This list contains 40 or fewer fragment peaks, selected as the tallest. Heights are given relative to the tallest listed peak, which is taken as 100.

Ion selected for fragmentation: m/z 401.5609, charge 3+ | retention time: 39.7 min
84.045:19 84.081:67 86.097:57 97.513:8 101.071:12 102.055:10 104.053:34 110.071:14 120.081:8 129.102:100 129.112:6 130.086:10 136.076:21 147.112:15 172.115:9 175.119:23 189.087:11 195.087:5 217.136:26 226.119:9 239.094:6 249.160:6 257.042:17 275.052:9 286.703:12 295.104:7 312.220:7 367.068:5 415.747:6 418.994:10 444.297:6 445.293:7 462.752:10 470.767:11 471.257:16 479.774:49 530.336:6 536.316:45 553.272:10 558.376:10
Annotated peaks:
m/z 84.045: imm E-H2O
m/z 84.081: imm K-NH3
m/z 86.097: imm L/I
m/z 101.071: imm Q
m/z 102.055: imm E
m/z 104.053: imm M
m/z 129.112: imm R
m/z 175.119: y1
m/z 217.136: a2
m/z 286.703: y4++
m/z 415.747: y6++
m/z 470.767: y7-H2O++
m/z 471.257: y7-NH3++
m/z 479.774: y7++
m/z 536.316: y8++
Suggested sequence: MLQEEKRLR
Match probability: 99%
Lower-ranked matches: none
PTMs: none | Precursor mass error: +0.6 ppm | Intensity explained: 55% | Observed mass: 1201.661 Da

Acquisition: Species listed for the study: Homo sapiens and Mus musculus. Protease: trypsin. The mass spectrometer was Q Exactive.